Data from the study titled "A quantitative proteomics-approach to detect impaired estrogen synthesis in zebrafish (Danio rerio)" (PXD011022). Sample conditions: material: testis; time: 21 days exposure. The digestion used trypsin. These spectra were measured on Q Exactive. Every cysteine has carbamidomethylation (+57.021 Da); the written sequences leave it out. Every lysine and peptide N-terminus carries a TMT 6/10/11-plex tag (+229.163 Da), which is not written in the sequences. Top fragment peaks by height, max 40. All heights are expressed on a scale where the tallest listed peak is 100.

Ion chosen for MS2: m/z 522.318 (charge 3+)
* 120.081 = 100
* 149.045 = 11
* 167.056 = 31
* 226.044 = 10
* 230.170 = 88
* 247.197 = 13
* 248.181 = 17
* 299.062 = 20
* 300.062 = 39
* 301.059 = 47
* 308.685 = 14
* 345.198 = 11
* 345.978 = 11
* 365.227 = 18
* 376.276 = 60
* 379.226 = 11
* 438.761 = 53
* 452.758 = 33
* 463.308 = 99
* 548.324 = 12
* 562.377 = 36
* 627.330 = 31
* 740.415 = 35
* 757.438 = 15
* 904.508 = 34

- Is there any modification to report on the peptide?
  None to report.

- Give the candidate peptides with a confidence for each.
  REELFVVSK [99%]

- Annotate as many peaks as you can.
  {"imm F": 120.081, "y2": 463.308, "whole tag": 230.170, "y1": 376.276, "y3": 562.377, "b4-NH3": 740.415, "b5": 904.508, "b5^2": 452.758, "b3-NH3": 627.330, "b4": 757.438, "b4^2": 379.226}

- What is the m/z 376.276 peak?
  You are looking at y1 at m/z 376.276, which corresponds to the last residue (K), charge 1+.

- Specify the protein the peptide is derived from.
  aldose reductase (akr1b1.2, Q1JPZ2), residues 70 to 78.

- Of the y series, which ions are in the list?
  y1, y2 and y3.